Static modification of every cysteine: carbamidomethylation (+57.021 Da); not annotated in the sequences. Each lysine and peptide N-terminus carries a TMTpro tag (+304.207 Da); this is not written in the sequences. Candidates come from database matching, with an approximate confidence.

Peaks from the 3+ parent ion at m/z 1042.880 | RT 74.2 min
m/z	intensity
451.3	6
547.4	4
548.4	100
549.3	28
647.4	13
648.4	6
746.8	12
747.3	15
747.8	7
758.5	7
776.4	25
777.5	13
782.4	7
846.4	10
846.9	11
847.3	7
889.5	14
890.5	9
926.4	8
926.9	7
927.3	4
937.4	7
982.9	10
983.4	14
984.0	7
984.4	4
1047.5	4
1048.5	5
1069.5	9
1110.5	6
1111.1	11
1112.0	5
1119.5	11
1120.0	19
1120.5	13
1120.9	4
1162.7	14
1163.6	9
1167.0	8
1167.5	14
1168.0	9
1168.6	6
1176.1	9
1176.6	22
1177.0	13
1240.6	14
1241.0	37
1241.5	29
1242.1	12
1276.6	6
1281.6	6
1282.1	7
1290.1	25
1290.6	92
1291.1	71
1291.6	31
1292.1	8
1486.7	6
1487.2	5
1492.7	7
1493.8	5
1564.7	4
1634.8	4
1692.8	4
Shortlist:
- KCSYTEDAQCIDGTIEVPK (99%)
PTMs: only the fixed ones; Monoisotopic mass: 3125.6195 Da; Matched intensity: 54%; Cleavages seen: 10 of 18; Residues whose order the peaks leave open: K1-D7, A8-Q9, G13-T14
Annotated peaks:
451.3	6	y1
547.4	4	none
548.4	100	y2
549.3	28	y2 M+1
647.4	13	y3
648.4	6	y3 M+1
746.8	12	none
747.3	15	b7 2+
747.8	7	none
758.5	7	y4-H2O
776.4	25	y4
777.5	13	y4 M+1
782.4	7	none
846.4	10	none
846.9	11	b9 2+
847.3	7	none
889.5	14	y5
890.5	9	y5 M+1
926.4	8	b10 2+
926.9	7	none
927.3	4	none
937.4	7	none
982.9	10	none
983.4	14	b11 2+
984.0	7	none
984.4	4	none
1047.5	4	y7
1048.5	5	none
1069.5	9	none
1110.5	6	b14-H2O 2+
1111.1	11	none
1112.0	5	none
1119.5	11	none
1120.0	19	b14 2+
1120.5	13	none
1120.9	4	none
1162.7	14	y8
1163.6	9	y8 M+1
1167.0	8	b15-H2O 2+
1167.5	14	none
1168.0	9	none
1168.6	6	none
1176.1	9	none
1176.6	22	b15 2+
1177.0	13	none
1240.6	14	none
1241.0	37	b16 2+
1241.5	29	none
1242.1	12	none
1276.6	6	none
1281.6	6	none
1282.1	7	none
1290.1	25	none
1290.6	92	b17 2+
1291.1	71	none
1291.6	31	none
1292.1	8	none
1486.7	6	none
1487.2	5	none
1492.7	7	b7
1493.8	5	b7 M+1
1564.7	4	none
1634.8	4	y12
1692.8	4	none

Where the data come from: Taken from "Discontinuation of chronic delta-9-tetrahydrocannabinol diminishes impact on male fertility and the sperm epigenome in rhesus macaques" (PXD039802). The sample analysed here came from Macaca mulatta. Sample conditions: run type: fraction series; material: seminal fluid; mixed conditions: pre-THC, moderate THC, heavy THC and post-discontinuation samples plus pooled reference. Enzyme: trypsin. The data come from Orbitrap Fusion. Fragment masses are of low resolution, good to about 0.5 m/z.